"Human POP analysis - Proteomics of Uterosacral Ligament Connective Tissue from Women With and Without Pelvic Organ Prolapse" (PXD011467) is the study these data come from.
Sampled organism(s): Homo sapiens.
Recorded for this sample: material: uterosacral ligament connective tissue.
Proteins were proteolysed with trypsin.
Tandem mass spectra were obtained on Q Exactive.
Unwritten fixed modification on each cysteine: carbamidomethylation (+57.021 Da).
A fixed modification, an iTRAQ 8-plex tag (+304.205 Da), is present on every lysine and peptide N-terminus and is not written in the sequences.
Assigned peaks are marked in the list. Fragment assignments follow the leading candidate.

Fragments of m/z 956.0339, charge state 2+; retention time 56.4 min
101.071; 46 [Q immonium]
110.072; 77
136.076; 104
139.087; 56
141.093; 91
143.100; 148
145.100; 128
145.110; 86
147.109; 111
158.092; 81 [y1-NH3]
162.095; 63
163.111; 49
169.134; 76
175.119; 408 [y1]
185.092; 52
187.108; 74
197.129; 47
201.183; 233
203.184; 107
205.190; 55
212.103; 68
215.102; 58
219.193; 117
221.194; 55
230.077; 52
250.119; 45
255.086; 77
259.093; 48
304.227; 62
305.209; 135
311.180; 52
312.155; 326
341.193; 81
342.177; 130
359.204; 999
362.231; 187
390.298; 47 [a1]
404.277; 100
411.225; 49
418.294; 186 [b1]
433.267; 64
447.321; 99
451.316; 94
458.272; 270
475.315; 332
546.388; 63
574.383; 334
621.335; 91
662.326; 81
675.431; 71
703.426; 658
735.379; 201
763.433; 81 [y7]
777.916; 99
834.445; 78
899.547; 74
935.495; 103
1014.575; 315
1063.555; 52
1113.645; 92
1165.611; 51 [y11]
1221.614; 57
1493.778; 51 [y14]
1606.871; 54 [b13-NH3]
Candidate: LSQLSVTDVTTSSLR 0.90
Precursor mass error: -5.0 ppm | Share of listed intensity explained: 12% | Backbone bonds with an ion: 4 of 14 | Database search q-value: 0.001 | Order taken from the database: S2-L4, S5-D8, V9-L14